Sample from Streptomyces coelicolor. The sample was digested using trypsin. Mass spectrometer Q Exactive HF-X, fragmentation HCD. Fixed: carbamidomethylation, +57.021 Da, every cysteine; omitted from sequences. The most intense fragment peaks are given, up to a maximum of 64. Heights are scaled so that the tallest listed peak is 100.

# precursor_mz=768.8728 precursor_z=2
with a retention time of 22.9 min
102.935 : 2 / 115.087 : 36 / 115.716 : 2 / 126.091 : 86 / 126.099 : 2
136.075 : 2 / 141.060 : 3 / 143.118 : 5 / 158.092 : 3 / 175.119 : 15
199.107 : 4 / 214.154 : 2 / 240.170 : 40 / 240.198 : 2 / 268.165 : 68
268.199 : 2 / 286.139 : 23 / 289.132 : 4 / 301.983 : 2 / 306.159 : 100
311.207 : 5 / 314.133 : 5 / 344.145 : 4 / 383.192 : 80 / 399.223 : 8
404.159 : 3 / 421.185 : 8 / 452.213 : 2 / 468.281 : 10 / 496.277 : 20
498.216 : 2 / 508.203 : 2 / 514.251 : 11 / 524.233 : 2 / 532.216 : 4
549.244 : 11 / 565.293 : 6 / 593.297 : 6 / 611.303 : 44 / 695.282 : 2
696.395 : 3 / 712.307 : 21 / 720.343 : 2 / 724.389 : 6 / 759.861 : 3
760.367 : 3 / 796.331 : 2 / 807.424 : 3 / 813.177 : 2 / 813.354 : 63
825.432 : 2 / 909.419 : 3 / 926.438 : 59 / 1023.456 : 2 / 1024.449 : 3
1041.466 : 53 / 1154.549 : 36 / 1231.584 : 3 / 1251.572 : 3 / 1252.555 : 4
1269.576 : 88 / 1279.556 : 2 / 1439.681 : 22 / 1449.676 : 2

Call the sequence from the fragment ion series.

The precursor has m/z 768.8728 and charge 2+, which gives a neutral mass of 1535.731 Da.

y ladder from the C-terminus, baseline water + proton = 19.018:
y1 175.119: +156.101 = R
y2 306.159: +131.040 = M
y3 421.185: +115.026 = D
y4 549.244: +128.059 = Q
y5 712.307: +163.063 = Y
y6 813.354: +101.047 = T
y7 926.438: +113.084 = L/I
y8 1041.466: +115.028 = D
y9 1154.549: +113.083 = L/I
y10 1269.576: +115.027 = D
y 1439.681: +170.105 = tentatively A + V, or G + L/I, order unknown
MH+ exceeds the last y ion by 97.06, corresponding to P

b ions read from the N-terminal end; the starting point is a proton (1.007):
b 268.165: +267.158 = a gap, not read here
b 383.192: +115.027 = D
b 496.277: +113.085 = L/I
b 611.303: +115.026 = D
b 724.389: +113.086 = L/I
b 825.432: +101.043 = T
b 1231.584: +406.152 = a gap, not read here
End of the b ladder to MH+ - H2O: 287.14 = tentatively M + R, or T + W, order unknown

Result: P(170.105 Da)DLDLTYQDMR, incomplete where a mass is shown. L stands for leucine or isoleucine, which have the same mass.

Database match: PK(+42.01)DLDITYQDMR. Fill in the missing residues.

Gap 170.105 -> K(+42.01) (170.106)
Peptide mass: 1535.729 Da (calculated).

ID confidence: very high
Fragment assignments: immonium K(ac)-NH3 (126.091), immonium Y (136.075), immonium K(ac) (143.118), y1-NH3 (158.092), y1 (175.119), a2 (240.170), b2 (268.165), internal K(+42.01)D (286.139), y2-NH3 (289.132), y2 (306.159), internal DLD (344.145), b3 (383.192), internal K(+42.01)DL (399.223), y3-NH3 (404.159), y3 (421.185), a4 (468.281), b4 (496.277), internal TYQD (508.203), internal K(+42.01)DLD (514.251), y4-NH3 (532.216), y4 (549.244), b5-H2O (593.297), b5 (611.303), y5-NH3 (695.282), a6 (696.395), y5 (712.307), y11^2 (720.343), b6 (724.389), parent-H2O^2 (759.861), parent-H2O^2 M+1 (760.367), y6-NH3 (796.331), b7-H2O (807.424), y6 (813.354), b7 (825.432), y7-NH3 (909.419), y7 (926.438), y8-H2O (1023.456), y8 (1041.466), y9 (1154.549), b10 (1231.584), y10-H2O (1251.572), y10-NH3 (1252.555), y10 (1269.576), y11 (1439.681)